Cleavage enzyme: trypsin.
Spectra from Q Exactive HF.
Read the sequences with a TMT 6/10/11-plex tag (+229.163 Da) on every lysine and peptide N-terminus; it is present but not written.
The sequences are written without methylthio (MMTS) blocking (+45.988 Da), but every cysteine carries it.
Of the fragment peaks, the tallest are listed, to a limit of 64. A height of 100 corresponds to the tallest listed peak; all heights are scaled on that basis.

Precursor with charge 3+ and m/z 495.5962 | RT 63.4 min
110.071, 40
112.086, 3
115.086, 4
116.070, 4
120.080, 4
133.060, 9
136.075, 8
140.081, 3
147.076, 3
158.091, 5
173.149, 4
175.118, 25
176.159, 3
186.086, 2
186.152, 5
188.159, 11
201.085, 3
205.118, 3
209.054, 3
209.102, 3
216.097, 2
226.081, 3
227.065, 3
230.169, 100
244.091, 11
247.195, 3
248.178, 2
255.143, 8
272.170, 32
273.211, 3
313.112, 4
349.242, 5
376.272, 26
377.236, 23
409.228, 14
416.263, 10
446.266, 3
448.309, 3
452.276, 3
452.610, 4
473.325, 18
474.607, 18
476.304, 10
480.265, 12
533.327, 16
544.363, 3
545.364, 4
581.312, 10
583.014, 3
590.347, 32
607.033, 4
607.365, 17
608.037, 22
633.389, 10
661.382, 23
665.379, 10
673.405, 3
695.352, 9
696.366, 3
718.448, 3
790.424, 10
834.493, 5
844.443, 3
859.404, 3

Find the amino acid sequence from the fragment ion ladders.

Charge 3+ and m/z 495.5962 put the neutral mass of the precursor at 1483.767 Da.

From the C-terminus, the y series, with water plus one proton (19.018) as its origin:
y1 175.118: +156.100 = R
y2 272.170: +97.052 = P
y3 409.228: +137.058 = H
y4 480.265: +71.037 = A
y5 581.312: +101.047 = T
y6 695.352: +114.040 = N
Spacing between the final y ion and MH+: 789.42 = a stretch that the mass alone does not identify

b series, read from the N-terminus, beginning at a proton (1.007):
b1 377.236: +376.229 = F with the terminal +229.16
b2 476.304: +99.068 = V
b3 533.327: +57.023 = G
b4 590.347: +57.020 = G
b5 661.382: +71.035 = A
b6 790.424: +129.042 = E

So the match is FVGGAENTAHPR, and its mass works out to 1483.773 Da.

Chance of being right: 99%
Assignments: 230.169 (cleaved tag); 110.071 (imm(H)); 272.170 (y2); 590.347 (b4); 175.118 (y1); 661.382 (b5); 377.236 (b1); 533.327 (b3); 409.228 (y3); 480.265 (y4); 244.091 (int EN); 790.424 (b6); 581.312 (y5); 633.389 (a5); 476.304 (b2); 695.352 (y6); 255.143 (y2-NH3); 349.242 (a1); 158.091 (y1-NH3); 120.080 (imm(F)); 205.118 (y3++); 209.102 (int AH); 226.081 (int EN-H2O); 201.085 (int AE); 448.309 (a2); 112.086 (imm(R-NH3)); 186.086 (int GGA); 216.097 (int NT)